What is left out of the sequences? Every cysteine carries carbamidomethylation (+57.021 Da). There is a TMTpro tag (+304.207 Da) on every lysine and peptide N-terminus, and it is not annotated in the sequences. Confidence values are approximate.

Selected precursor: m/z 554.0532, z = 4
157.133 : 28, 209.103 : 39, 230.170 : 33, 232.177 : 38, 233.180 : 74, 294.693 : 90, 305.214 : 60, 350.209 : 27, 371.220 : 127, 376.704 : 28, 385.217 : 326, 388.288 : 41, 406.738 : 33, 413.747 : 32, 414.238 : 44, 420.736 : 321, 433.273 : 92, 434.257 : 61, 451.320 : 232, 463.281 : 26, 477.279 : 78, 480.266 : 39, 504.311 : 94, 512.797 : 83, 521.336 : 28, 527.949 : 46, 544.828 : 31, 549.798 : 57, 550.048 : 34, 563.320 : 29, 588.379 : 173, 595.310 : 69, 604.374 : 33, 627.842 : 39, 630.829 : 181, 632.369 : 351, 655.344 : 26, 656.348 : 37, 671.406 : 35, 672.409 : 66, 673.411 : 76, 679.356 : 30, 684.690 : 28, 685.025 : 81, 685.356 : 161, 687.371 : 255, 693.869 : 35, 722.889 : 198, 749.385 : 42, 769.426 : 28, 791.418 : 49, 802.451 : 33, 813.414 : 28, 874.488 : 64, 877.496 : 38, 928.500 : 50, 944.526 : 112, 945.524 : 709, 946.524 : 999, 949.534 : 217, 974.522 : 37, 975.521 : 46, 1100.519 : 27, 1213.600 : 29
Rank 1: QAQHAIATEDQQHK
Confidence: almost certain, 99%
Modifications: only the fixed ones; Chemical formula: C82[13C]14H155N25[15N]4O30; Calculated monoisotopic mass: 2212.1846 Da; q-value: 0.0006; Protein: Serine/threonine-protein kinase mTOR (Mtor, Q9JLN9); Location: 1727-1740; Protein's organism: Mus musculus; Order not fixed by the main ion series: none
Peak annotations:
157.133 : 28 [unassigned], 209.103 : 39 [int. HA], 230.170 : 33 [unassigned], 232.177 : 38 [unassigned], 233.180 : 74 [unassigned], 294.693 : 90 [y2++], 305.214 : 60 [whole tag], 350.209 : 27 [y3-NH3++], 371.220 : 127 [unassigned], 376.704 : 28 [b4-NH3++], 385.217 : 326 [b4++], 388.288 : 41 [unassigned], 406.738 : 33 [unassigned], 413.747 : 32 [unassigned], 414.238 : 44 [y4-NH3++], 420.736 : 321 [b5++], 433.273 : 92 [b1], 434.257 : 61 [unassigned], 451.320 : 232 [y1], 463.281 : 26 [unassigned], 477.279 : 78 [b6++], 480.266 : 39 [y5++], 504.311 : 94 [b2], 512.797 : 83 [b7++], 521.336 : 28 [unassigned], 527.949 : 46 [y11+++], 544.828 : 31 [unassigned], 549.798 : 57 [precursor-NH3++++], 550.048 : 34 [precursor-NH3++++ isotope], 563.320 : 29 [b8++], 588.379 : 173 [y2], 595.310 : 69 [y7++], 604.374 : 33 [a3], 627.842 : 39 [b9++], 630.829 : 181 [y8++], 632.369 : 351 [b3], 655.344 : 26 [unassigned], 656.348 : 37 [unassigned], 671.406 : 35 [unassigned], 672.409 : 66 [unassigned], 673.411 : 76 [unassigned], 679.356 : 30 [unassigned], 684.690 : 28 [unassigned], 685.025 : 81 [unassigned], 685.356 : 161 [b10++], 687.371 : 255 [y9++], 693.869 : 35 [unassigned], 722.889 : 198 [y10++], 749.385 : 42 [b11++], 769.426 : 28 [b4], 791.418 : 49 [y11++], 802.451 : 33 [unassigned], 813.414 : 28 [b12++], 874.488 : 64 [unassigned], 877.496 : 38 [unassigned], 928.500 : 50 [unassigned], 944.526 : 112 [unassigned], 945.524 : 709 [unassigned], 946.524 : 999 [unassigned], 949.534 : 217 [unassigned], 974.522 : 37 [unassigned], 975.521 : 46 [unassigned], 1100.519 : 27 [unassigned], 1213.600 : 29 [unassigned]

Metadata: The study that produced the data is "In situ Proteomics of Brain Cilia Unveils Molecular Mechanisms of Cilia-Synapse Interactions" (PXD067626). The sample under study is from Mus musculus. Recorded for this sample: extract: streptavidin-enriched biotinylated proteins; fraction: fraction 4. Proteolytic enzyme: trypsin. Fragmentation used: HCD.